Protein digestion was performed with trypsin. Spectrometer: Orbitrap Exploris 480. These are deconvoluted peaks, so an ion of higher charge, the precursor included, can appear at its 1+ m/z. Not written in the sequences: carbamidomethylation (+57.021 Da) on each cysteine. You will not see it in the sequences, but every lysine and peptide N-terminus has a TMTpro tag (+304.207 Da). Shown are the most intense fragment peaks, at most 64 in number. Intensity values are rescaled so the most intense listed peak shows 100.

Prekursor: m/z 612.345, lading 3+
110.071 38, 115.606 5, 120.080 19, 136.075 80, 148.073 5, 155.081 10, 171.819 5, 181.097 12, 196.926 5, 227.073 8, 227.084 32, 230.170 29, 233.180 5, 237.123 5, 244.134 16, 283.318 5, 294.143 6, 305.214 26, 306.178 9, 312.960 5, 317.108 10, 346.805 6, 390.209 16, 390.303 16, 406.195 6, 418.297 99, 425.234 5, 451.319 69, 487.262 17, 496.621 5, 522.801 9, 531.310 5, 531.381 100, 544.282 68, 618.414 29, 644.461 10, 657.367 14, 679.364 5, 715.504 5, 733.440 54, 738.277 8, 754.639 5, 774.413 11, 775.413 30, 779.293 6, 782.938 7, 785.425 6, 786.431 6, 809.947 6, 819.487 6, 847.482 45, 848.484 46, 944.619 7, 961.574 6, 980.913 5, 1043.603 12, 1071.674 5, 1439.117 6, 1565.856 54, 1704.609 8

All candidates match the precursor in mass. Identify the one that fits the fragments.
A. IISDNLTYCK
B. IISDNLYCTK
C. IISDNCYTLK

Option A. Matches (b and y ions) = 8 for A, 6 for B and 6 for C.

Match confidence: confident
Marked peaks:
- 136.075: Y immonium
- 305.214: intact tag
- 306.178: y2^2+
- 317.108: internal SDN
- 390.303: a1
- 418.297: b1
- 451.319: y1
- 531.381: b2
- 618.414: b3
- 733.440: b4
- 774.413: y3
- 819.487: a5
- 847.482: b5
- 848.484: b5 13C
- 1043.603: b7-H2O